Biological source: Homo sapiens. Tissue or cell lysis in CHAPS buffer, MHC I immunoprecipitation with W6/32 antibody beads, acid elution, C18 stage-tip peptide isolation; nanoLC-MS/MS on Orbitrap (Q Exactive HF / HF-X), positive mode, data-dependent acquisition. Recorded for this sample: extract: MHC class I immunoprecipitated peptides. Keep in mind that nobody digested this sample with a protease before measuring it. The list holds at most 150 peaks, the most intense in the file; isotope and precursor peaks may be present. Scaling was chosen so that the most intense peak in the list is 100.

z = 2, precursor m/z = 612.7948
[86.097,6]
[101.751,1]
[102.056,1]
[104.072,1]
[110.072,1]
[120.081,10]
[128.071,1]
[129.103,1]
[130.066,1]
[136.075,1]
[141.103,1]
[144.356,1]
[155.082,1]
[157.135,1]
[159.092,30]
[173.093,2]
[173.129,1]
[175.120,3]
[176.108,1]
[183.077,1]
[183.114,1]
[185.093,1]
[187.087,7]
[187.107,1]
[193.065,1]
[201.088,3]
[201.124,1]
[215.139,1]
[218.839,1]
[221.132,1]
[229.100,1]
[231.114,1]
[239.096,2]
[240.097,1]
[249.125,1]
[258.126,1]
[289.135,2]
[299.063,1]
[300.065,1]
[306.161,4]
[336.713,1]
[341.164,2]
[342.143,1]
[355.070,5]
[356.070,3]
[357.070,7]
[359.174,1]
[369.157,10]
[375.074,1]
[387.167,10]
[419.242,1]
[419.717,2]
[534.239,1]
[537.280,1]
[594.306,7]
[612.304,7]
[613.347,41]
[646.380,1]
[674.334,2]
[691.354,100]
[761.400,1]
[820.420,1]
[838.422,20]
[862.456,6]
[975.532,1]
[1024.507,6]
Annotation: [(175.12, "y1 +R"), (537.28, "y5"), (594.31, "y6 +G"), (691.35, "y7 +P"), (838.42, "y8 +F"), (419.72, "y8++"), (1024.51, "y9 +W"), (201.09, "b2 +EA"), (387.17, "b3 +W"), (534.24, "b4 +F"), (674.33, "y7-NH3"), (820.42, "y8-H2O"), (183.08, "b2-H2O"), (369.16, "b3-H2O"), (102.06, "a1"), (173.09, "a2"), (359.17, "a3"), (155.08, "internal PG"), (258.13, "internal AW"), (120.08, "Imm-F"), (159.09, "Imm-W")]
Best candidate: EAWFPGSGAFR [99%]
Modifications: none; Precursor error: +2.2 ppm; Matched intensity: 65%; Protein: Serine--tRNA ligase, cytoplasmic (SARS1, P49591)